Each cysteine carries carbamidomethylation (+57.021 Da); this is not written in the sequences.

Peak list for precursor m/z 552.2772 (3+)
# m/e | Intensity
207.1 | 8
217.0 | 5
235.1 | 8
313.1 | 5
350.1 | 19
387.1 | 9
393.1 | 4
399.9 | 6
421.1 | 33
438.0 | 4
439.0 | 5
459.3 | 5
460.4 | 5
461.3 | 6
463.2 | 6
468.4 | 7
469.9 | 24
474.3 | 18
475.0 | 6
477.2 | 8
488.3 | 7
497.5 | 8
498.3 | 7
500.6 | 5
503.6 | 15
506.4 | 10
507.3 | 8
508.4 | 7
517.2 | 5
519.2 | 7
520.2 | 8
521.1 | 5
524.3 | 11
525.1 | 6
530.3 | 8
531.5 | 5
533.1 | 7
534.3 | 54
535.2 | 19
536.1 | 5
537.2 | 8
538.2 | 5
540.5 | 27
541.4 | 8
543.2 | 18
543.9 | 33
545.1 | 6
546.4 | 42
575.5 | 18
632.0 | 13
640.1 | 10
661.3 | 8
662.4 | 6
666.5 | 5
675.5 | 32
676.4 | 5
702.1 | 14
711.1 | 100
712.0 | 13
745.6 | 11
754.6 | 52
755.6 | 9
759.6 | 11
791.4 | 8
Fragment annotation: a2+ at 207.1, b2+ at 235.1, b4+ at 393.1, y7++ at 399.9, y13+++ at 474.3, y14+++ or b14+++ at 503.6, prec-H2O+++ at 546.4, y10++ at 575.5, y11++ at 632.0, y6+ at 661.3, y12++ at 675.5, y13++ at 711.1, y14++ at 754.6
Best match: FSASLHVDHSELQGK
Posterior probability: 99%
Mods: none
Formula: C72H111N21O24
Precursor error: -0.8 ppm
Matched intensity: 38%
Cleavages seen: 7 of 14

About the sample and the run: The sample: run type: standard; material: synthetic tryptic peptide pool. Instrument and fragmentation method: Orbitrap Fusion ETD, CID. Low-resolution MS/MS; allow 0.5 m/z on fragment masses. Origin: chemical peptide synthesis.